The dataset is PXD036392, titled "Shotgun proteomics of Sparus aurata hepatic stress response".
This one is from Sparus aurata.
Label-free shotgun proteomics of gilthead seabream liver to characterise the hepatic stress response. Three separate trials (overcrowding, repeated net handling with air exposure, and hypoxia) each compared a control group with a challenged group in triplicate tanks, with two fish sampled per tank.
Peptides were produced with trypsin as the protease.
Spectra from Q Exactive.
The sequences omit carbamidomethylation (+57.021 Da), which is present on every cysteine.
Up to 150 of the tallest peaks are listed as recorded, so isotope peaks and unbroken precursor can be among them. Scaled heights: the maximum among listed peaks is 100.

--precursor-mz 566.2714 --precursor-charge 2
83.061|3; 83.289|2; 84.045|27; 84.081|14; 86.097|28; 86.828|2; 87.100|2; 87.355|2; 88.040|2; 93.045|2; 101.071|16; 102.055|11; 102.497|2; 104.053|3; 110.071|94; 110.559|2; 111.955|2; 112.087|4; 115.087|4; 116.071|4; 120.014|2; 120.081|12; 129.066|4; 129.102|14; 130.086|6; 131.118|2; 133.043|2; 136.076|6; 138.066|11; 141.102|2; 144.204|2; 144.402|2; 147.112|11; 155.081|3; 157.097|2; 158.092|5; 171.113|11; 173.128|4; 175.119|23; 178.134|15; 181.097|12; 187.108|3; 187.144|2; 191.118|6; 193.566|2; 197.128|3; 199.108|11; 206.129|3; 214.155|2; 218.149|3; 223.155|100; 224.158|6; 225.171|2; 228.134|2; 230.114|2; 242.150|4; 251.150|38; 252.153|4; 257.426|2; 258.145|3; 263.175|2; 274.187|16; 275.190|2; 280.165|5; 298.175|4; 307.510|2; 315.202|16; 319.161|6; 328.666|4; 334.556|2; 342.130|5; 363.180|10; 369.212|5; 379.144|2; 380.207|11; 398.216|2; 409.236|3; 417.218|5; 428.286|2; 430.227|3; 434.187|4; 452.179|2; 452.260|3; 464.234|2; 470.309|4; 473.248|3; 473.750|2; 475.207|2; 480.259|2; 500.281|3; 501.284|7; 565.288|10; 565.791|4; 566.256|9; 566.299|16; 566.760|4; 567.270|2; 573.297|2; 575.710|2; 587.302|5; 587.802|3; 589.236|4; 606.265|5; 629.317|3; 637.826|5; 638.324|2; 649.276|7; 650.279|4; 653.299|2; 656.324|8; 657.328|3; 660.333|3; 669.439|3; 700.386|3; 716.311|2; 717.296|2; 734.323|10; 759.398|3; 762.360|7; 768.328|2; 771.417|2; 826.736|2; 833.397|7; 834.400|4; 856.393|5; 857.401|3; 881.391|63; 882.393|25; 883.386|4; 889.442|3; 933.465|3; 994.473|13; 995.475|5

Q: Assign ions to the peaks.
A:
84.045,imm(E-H2O)
86.097,imm(L/I)
87.100,imm(L/I) 13C
101.071,imm(Q)
102.055,imm(E)
104.053,imm(M)
110.071,imm(H)
112.087,imm(R-NH3)
120.081,imm(F)
158.092,y(1)-NH3
175.119,y(1)
223.155,a(2)
224.158,a(2) 13C
251.150,b(2)
252.153,b(2) 13C
363.180,y(3)
380.207,b(3)-H2O
398.216,b(3)
589.236,y(5)-NH3
606.265,y(5)
716.311,y(6)-H2O
717.296,y(6)-NH3
734.323,y(6)
881.391,y(7)
882.393,y(7) 13C
994.473,y(8)
995.475,y(8) 13C

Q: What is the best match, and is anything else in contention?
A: HIFQNEGMR
Match probability: 0.99

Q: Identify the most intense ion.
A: That's a(2) at m/z 223.155, in other words the first 2 residues (HI), charge 1+, minus CO.

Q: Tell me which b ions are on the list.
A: b2 and b3.

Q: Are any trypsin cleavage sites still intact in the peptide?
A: No missed cleavages.